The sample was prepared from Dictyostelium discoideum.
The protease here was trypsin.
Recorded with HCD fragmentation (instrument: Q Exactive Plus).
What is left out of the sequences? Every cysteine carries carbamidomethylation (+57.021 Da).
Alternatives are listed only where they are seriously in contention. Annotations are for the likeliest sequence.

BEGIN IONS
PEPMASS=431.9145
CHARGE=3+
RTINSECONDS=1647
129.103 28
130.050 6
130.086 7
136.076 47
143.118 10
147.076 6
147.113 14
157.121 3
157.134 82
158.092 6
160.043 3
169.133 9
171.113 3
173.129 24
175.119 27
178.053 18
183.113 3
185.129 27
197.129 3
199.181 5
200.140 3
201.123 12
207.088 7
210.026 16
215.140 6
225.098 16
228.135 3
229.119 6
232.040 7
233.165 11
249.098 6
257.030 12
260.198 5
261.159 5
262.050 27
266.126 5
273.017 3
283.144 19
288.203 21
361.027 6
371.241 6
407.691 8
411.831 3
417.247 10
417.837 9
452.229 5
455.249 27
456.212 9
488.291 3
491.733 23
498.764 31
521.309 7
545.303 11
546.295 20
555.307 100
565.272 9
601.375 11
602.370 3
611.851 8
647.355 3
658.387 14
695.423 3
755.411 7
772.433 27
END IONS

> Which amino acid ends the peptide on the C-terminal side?
R, arginine.

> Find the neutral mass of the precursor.
In daltons, 1292.722, from (m/z − 1.00728) × 3.

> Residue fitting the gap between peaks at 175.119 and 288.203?
The gap is 113.084, which matches leucine or isoleucine (L/I), residue mass 113.084.

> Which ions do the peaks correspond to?
175.119 y1, 288.203 y2, 417.247 y3, 545.303 y4, 658.387 y5, 772.433 y6, 455.249 y7(2+), 498.764 y8(2+), 555.307 y9(2+), 611.851 y10(2+), 185.129 b2, 158.092 y1-NH3, 755.411 y6-NH3, 157.134 a2, 173.129 int. LS-CO, 183.113 int. LS-H2O, 200.140 int. NL-CO, 201.123 int. LS, 207.088 int. SH-H2O, 225.098 int. SH, 228.135 int. NL, 452.229 int. LSHN

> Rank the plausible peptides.
ALLSHNLQEIR
Certainty: high

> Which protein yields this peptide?
Ribosomal protein/NADH dehydrogenase domain-containing protein (DDB_G0272476, Q1ZXN5), residues 5 to 15.

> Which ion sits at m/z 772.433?
mz=772.433; ion=y6; description=the last 6 residues (NLQEIR), charge 1+

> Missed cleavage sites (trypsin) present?
Count: 0.

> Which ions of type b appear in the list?
b2.